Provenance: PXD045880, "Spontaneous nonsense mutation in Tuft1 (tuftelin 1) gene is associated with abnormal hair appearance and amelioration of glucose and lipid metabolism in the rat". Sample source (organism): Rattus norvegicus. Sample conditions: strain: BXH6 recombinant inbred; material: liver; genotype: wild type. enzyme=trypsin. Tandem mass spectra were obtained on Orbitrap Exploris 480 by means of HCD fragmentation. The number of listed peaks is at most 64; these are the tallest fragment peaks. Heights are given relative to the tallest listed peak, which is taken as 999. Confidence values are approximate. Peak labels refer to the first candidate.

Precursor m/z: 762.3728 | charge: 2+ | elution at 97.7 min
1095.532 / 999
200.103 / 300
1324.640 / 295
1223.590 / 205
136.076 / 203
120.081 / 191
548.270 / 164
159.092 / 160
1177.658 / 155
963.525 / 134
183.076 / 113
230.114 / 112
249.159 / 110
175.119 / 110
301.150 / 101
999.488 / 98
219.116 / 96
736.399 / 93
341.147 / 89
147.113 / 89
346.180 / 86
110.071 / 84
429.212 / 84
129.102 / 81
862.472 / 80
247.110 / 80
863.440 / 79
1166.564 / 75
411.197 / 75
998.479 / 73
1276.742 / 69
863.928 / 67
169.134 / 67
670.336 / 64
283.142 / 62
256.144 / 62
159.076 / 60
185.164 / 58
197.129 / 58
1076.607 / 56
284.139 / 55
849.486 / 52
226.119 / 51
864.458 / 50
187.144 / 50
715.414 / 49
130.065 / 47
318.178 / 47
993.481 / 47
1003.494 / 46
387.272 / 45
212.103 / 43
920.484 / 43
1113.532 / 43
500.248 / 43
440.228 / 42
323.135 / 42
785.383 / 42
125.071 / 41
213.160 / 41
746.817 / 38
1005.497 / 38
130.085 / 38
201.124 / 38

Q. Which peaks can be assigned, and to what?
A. y(1) = 175.12; y(3) = 387.27; y(6) = 736.40; y(7) = 849.49; y(8) = 998.48; y(9) = 1095.53; y(9)++ = 548.27; y(10) = 1166.56; y(11) = 1223.59; y(12) = 1324.64; b(2) = 200.10; b(3) = 301.15; b(5) = 429.21; b(2)-NH3 = 183.08; b(3)-H2O = 283.14; b(4)-NH3 = 341.15; b(5)-H2O = 411.20; internal TG = 159.08; internal IV-CO = 185.16; internal LS = 201.12; internal QT-H2O = 212.10; internal IV = 213.16; internal GAP = 226.12; internal QT = 230.11; imm(F) = 120.08

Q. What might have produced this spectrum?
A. {"AQTGAPC(mmts)LSFDIVR": "99%"}

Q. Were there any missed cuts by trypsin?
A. It has none.

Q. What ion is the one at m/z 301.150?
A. m/z 301.150 is b(3): the first 3 residues (AQT), charge 1+.